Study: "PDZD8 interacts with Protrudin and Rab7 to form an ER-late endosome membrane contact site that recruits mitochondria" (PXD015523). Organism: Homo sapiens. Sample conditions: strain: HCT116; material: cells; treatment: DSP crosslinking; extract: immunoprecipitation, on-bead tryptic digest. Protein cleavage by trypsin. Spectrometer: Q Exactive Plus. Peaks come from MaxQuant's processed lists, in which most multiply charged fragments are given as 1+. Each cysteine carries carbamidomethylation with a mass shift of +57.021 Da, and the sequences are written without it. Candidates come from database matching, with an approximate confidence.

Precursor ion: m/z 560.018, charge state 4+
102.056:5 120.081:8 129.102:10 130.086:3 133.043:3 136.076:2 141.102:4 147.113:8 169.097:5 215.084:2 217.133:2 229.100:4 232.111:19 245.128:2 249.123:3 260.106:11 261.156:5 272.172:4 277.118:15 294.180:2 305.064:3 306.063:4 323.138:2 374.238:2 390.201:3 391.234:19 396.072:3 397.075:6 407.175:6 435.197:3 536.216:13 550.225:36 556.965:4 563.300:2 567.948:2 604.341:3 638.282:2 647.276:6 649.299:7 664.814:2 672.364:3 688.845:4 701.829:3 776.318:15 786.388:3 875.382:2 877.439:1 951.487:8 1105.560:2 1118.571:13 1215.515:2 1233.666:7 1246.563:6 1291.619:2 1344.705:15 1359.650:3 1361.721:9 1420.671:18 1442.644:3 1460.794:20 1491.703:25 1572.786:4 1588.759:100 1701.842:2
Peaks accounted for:
  147.11 y1
  261.16 y2
  374.24 y3
  951.49 y8
  1291.62 y11
  1420.67 y12
  1491.70 y13
  1588.76 y14
  1701.84 y15
  567.95 y15(3+)
  260.11 b2
  407.18 b3
  536.22 b4
  649.30 b5
  129.10 y1-H2O
  130.09 y1-NH3
  701.83 y12-H2O(2+)
  133.04 a1
  232.11 a2
  141.10 internal-PA-CO
  169.10 internal-PA
  249.12 internal-FE-CO
  277.12 internal-FE
  390.20 internal-FEL
  102.06 imm. E
  120.08 imm. F
Best match: CVFELPAEN(-17.03)DKPHDVEINK
ID confidence: fair
Other possibilities: none found
Neutral mass: 2236.043 Da